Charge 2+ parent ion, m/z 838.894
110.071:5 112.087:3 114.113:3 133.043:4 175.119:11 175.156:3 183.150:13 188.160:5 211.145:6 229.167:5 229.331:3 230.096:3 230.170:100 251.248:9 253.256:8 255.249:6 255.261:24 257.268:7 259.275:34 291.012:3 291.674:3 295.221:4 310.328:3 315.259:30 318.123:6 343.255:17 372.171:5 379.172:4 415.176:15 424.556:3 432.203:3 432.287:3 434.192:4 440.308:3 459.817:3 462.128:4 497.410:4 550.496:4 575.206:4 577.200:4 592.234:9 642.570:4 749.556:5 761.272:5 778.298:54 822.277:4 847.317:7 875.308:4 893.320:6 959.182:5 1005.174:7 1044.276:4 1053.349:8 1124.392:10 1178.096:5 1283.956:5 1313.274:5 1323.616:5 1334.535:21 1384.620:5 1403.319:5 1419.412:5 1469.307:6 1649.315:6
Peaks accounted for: 175.12 is y1; 432.20 is y3; 592.23 is y4; 778.30 is y6; 893.32 is y7; 1053.35 is y8; 1124.39 is y9; 1334.54 is y11; 343.26 is b1; 440.31 is b2; 318.12 is y2-NH3; 415.18 is y3-NH3; 575.21 is y4-NH3; 761.27 is y6-NH3; 875.31 is y7-H2O; 315.26 is a1; 462.13 is internal C[+57.0215]N[+0.9840]GE; 112.09 is imm(R-NH3); 133.04 is imm(C(cam)); 230.17 is tag ion
Top candidate: [+229.1629]-IPIAC[+57.0215]N[+0.9840]GEC[+57.0215]PC[+57.0215]R
Confidence in the match: 99%
Molecular formula: C65[13C]4H114N19[15N]O22S3
Share of listed intensity explained: 55%
Protein: Agrin (MGAL_10B025405, A0A8B6BVN2)
Residues: 895-906
Species: Mytilus galloprovincialis
Neutral mass: 1675.773 Da
Stretches of unproven order: G7-E8, P10-C11

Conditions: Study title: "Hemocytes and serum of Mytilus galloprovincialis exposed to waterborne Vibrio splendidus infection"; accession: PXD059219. The specimen is from Mytilus galloprovincialis. Proteolysis: trypsin. Spectrometer: LTQ Orbitrap Elite.